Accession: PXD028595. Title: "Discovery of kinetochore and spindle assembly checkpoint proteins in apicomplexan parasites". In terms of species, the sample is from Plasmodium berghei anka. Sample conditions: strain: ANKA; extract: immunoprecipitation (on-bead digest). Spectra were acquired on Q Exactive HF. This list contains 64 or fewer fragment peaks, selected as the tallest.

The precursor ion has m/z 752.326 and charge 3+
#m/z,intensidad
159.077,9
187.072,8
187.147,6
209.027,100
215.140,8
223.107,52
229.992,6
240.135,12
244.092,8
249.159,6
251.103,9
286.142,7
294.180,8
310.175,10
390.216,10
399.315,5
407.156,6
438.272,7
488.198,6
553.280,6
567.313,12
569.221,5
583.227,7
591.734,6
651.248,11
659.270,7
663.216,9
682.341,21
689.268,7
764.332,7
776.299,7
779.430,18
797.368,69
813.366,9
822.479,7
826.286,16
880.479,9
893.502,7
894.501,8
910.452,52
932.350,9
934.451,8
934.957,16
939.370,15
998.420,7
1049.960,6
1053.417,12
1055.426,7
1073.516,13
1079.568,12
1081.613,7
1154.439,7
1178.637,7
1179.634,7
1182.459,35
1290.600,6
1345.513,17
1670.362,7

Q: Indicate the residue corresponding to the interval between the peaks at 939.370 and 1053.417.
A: A difference of 114.047 is observed; it matches asparagine (N), residue mass 114.043.

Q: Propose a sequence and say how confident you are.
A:
- SYC(+57.02)DHYLNEYIDDEKYK (very strong)

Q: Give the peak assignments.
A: 797.368 is y6; 910.452 is y7; 223.107 is a2; 1182.459 is b9; 682.341 is y5; 1345.513 is b10; 826.286 is b6; 939.370 is b7; 1073.516 is y8; 567.313 is y4; 1053.417 is b8; 310.175 is y2; 251.103 is b2; 663.216 is b5; 244.092 is int NE; 583.227 is b9-NH3++; 438.272 is y3; 488.198 is int DDEK; 407.156 is int NEY; 591.734 is b9++

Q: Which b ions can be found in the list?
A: b2, b5, b6, b7, b8, b9 and b10.